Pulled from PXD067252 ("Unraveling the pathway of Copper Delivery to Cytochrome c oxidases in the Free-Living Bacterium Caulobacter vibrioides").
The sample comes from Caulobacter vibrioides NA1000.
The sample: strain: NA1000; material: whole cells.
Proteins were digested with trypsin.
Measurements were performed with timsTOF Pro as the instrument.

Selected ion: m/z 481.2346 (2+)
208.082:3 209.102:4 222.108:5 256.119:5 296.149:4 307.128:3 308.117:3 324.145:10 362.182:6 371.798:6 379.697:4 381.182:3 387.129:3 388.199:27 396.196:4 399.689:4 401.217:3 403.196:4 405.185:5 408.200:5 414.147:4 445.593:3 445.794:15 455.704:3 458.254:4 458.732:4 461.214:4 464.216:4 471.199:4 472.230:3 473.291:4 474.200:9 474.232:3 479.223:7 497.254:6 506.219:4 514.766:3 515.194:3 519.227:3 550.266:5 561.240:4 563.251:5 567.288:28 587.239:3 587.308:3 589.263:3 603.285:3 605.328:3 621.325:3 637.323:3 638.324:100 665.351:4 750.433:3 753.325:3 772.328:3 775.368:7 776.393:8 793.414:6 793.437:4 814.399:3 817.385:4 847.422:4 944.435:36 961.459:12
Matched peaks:
- 567.288: y(5)+
- 638.324: y(6)+ +A
- 388.199: y(7)++ +H
- 324.145: b(2)+ +WH
- 479.223: y(4)-NH3+
- 550.266: y(5)-NH3+
- 296.149: a(2)+
- 472.230: parent-H2O++
- 961.459: parent+
- 209.102: int HA
First choice: WHAAGTYR [very weak]